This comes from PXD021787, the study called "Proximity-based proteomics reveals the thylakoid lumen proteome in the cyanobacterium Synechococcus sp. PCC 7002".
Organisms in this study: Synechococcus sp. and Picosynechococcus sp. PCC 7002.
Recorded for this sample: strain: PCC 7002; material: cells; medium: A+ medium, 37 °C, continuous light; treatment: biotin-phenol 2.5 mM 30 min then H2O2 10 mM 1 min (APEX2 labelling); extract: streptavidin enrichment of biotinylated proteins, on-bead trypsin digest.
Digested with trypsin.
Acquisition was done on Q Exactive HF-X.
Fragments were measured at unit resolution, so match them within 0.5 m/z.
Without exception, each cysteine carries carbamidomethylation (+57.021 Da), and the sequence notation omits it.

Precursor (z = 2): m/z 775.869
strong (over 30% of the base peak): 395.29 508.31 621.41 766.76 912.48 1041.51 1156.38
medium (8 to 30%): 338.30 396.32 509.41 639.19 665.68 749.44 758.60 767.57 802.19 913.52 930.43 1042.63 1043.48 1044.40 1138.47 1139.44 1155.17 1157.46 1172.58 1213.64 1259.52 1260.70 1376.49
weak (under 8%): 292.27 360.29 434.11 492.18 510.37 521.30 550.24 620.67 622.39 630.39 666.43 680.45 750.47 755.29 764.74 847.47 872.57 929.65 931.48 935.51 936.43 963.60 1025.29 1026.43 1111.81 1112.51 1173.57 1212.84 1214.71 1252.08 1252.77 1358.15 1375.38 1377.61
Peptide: GYASMEYQLIGYR, 99%
Modified residues: none
Explained intensity: 82%
Backbone bonds with an ion: 10 of 12
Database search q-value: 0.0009
Precursor neutral mass: 1549.723 Da
Annotated peaks: b3 = 292.27, y2 = 338.30, y3 = 395.29, y3 isotope = 396.32, b5-H2O = 492.18, y4 = 508.31, y4 isotope = 509.41, y8^2 = 521.30, y5 = 621.41, y5 isotope = 622.39, y10^2 = 630.39, b6 = 639.19, y6 = 749.44, y6 isotope = 750.47, prec-H2O^2 = 766.76, b7 = 802.19, y7 = 912.48, y7 isotope = 913.52, b8 = 930.43, b8 isotope = 931.48, y8 = 1041.51, y8 isotope = 1042.63, b9 = 1043.48, b9 isotope = 1044.40, b10-H2O = 1138.47, b10-H2O isotope = 1139.44, b10 = 1156.38, b10 isotope = 1157.46, y9 = 1172.58, y9 isotope = 1173.57, b11 = 1213.64, b11 isotope = 1214.71, y10 = 1259.52, y10 isotope = 1260.70, b12 = 1376.49, b12 isotope = 1377.61